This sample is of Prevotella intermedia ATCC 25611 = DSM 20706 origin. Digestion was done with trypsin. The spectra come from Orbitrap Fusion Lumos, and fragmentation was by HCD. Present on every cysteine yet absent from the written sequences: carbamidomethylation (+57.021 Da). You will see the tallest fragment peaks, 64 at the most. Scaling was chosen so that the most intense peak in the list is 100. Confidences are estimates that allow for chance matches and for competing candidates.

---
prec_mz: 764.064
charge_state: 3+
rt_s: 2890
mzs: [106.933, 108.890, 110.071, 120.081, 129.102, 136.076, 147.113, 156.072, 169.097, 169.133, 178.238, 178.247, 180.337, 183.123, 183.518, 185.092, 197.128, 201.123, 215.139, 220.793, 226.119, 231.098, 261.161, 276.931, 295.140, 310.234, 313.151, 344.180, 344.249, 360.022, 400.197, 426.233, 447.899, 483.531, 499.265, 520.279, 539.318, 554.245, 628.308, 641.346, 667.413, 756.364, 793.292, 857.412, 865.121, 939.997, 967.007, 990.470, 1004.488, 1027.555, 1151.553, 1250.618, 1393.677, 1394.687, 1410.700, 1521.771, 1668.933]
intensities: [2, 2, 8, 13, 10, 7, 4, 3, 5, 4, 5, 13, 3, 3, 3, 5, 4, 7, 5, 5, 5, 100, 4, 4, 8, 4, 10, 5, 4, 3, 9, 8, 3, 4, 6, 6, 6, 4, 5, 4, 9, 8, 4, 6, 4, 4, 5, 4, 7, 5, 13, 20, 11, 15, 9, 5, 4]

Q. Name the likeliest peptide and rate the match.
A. FLTEHGATFFIEKPSQLLPD
Probability correct: 98%

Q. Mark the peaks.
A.
110.071,imm. H
120.081,imm. F
185.092,internal-PS
197.128,internal-LT-H2O
215.139,internal-LT
231.098,y2
261.161,b2
295.140,internal-PSQ-H2O
313.151,internal-PSQ
344.180,y3
426.233,internal-PSQL
539.318,internal-PSQLL
628.308,b5
756.364,b7
857.412,b8
1004.488,b9
1151.553,b10
1393.677,b12
1394.687,b12 isotope
1521.771,b13